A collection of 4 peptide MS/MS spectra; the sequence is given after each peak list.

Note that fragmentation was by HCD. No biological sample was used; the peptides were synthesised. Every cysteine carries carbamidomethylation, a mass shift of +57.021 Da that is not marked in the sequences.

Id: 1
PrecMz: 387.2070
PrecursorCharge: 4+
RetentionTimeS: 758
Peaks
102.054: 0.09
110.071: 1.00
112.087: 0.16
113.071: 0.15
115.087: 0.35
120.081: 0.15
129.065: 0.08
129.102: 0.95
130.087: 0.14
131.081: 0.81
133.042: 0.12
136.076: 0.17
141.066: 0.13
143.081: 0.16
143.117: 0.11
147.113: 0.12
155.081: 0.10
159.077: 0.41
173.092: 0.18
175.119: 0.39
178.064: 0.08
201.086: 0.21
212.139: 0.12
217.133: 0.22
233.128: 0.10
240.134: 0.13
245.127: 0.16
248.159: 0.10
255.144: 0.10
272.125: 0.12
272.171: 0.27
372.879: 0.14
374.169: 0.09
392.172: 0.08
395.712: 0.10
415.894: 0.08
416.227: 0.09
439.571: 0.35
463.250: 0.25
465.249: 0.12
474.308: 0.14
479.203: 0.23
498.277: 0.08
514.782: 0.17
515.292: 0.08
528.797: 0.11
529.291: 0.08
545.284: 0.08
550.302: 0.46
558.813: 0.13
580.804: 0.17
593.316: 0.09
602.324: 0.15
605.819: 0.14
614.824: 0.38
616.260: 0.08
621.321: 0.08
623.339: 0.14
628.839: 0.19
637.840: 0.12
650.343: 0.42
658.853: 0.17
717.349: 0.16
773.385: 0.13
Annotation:
102.054  immonium E
112.087  immonium R-NH3
115.087  int. AA-CO
131.081  a2
141.066  b2-H2O
143.081  int. AA
159.077  b2
173.092  int. AE-CO
175.119  y1
201.086  int. AE
255.144  y2-NH3
272.125  int. AAE
272.171  y2
372.879  y10³⁺
395.712  y7²⁺
415.894  y11³⁺
416.227  y11³⁺ M+1
439.571  y12³⁺
463.250  y13³⁺
465.249  y8-NH3²⁺
498.277  y4-NH3
514.782  y9-NH3²⁺
550.302  y10-NH3²⁺
558.813  y10²⁺
614.824  y11-NH3²⁺
623.339  y11²⁺
650.343  y12-NH3²⁺
658.853  y12²⁺
773.385  y7-NH3
Proposed sequence: ASAAEAVRSSTSRPR
Estimated confidence: firm, 99%
Mods: none | Measured neutral mass: 1544.799 Da | Residues the ladder does not order: A1-S2, A6-R8, S9-R13

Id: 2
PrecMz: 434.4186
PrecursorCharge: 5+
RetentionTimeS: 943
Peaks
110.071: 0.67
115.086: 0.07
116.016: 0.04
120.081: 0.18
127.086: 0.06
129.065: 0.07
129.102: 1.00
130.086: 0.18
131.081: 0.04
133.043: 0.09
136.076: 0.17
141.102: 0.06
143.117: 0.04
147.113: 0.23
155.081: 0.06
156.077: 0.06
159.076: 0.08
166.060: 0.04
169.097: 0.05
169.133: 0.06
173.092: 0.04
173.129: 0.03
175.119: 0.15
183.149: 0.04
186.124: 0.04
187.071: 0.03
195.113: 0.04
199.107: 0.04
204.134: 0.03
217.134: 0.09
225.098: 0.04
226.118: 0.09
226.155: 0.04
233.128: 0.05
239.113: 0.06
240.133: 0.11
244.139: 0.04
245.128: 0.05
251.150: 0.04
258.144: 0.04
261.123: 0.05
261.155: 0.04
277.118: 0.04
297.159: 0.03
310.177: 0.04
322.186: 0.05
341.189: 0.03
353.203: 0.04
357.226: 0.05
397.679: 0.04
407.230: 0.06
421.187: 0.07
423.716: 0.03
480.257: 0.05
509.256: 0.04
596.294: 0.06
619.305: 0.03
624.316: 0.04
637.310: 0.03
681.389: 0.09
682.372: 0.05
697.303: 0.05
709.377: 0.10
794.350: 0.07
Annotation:
110.071  immonium H
120.081  immonium F
129.102  y1-H2O
130.086  y1-NH3
131.081  y2²⁺
133.043  immonium C(cam)
147.113  y1
173.129  a2
261.155  y2
357.226  b3
397.679  y6²⁺
421.187  y3
480.257  b8²⁺
509.256  int. SRHQ
697.303  y5
709.377  b6
794.350  y6
Proposed sequence: LSRHQSIHTGEKPFECNK
Estimated confidence: good, 90%
Mods: only the fixed ones | Measured neutral mass: 2167.057 Da | Residues the ladder does not order: L1-R3, H4-S6, I7-H8, T9-K12, F14-E15

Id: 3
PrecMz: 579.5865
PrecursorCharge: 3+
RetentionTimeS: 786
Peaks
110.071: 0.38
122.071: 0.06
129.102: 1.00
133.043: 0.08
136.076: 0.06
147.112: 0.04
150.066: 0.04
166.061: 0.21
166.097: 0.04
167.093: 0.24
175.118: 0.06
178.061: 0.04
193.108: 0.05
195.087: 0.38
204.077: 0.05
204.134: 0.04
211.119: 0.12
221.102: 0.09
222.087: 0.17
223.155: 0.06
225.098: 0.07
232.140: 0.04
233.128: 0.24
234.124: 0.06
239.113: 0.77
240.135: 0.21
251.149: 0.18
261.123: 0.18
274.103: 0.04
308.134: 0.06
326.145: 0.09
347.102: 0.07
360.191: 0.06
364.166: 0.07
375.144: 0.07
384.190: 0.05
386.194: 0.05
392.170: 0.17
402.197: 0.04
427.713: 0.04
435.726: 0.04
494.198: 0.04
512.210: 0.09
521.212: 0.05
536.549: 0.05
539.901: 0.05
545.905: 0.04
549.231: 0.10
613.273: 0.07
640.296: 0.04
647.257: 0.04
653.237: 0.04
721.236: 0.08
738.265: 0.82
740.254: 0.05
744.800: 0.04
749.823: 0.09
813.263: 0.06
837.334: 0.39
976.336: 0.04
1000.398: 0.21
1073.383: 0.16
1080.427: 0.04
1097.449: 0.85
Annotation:
110.071  immonium H
133.043  immonium C(cam)
136.076  immonium Y
175.118  y1
211.119  a2
221.102  b2-H2O
225.098  int. HS
232.140  y2
233.128  int. PY-CO
239.113  b2
261.123  int. PY
274.103  int. SGE
308.134  b3-H2O
326.145  b3
347.102  int. CGE
360.191  int. PYV
375.144  y3-NH3
392.170  y3
402.197  int. SGEK
494.198  b5-H2O
512.210  b5
521.212  y4
545.905  y14³⁺
549.231  y9²⁺
613.273  y10²⁺
721.236  y6-NH3
738.265  y6
744.800  b13-NH3²⁺
749.823  y13²⁺
837.334  y7
1000.398  y8
1080.427  y9-NH3
1097.449  y9
Proposed sequence: THSGEKPYVCGECGR
Estimated confidence: firm, 99%
Mods: only the fixed ones | Measured neutral mass: 1735.738 Da | Residues the ladder does not order: G4-E5, C10-G11

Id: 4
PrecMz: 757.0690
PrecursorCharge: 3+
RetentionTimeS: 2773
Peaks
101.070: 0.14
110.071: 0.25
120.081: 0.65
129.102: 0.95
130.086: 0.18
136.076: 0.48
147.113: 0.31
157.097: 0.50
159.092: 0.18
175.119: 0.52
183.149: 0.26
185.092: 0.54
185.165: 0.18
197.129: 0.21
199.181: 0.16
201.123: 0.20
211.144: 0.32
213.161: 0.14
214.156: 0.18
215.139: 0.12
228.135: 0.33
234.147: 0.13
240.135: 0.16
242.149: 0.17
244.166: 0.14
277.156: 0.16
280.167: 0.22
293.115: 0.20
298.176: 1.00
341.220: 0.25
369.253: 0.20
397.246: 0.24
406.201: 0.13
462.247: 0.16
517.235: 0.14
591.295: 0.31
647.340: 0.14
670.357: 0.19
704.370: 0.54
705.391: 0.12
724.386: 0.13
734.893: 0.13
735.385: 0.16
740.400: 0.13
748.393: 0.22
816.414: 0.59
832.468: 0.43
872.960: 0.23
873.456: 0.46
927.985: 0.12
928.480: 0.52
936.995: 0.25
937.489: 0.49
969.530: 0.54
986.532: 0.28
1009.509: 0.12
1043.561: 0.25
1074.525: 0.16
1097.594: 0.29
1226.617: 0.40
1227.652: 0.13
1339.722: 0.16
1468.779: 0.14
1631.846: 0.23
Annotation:
101.070  immonium Q
110.071  immonium H
136.076  immonium Y
157.097  a2
159.092  immonium W
175.119  y1
183.149  int. PL-CO
185.092  b2
185.165  int. LV-CO
211.144  int. PL
213.161  int. LV
214.156  int. QI-CO
228.135  int. VQ
242.149  int. QI
277.156  int. IY
280.167  b3-H2O
293.115  int. YE
298.176  b3
341.220  int. LVQ
369.253  a4
397.246  b4
406.201  int. IYE
462.247  y3
591.295  y4
670.357  y10²⁺
704.370  y5
734.893  y11²⁺
816.414  y12²⁺
832.468  y6
872.960  y13²⁺
873.456  y13²⁺ M+1
927.985  y14-H2O²⁺
928.480  y14-NH3²⁺
936.995  y14²⁺
937.489  y14²⁺ M+1
969.530  y7
986.532  y15²⁺
1043.561  b9
1097.594  y8
1226.617  y9
1339.722  y10
1468.779  y11
1631.846  y12
Proposed sequence: SPLVQIYEIEQHKIETWR
Estimated confidence: firm, 99%
Mods: none | Measured neutral mass: 2268.185 Da | Residues the ladder does not order: S1-P2, T16-W17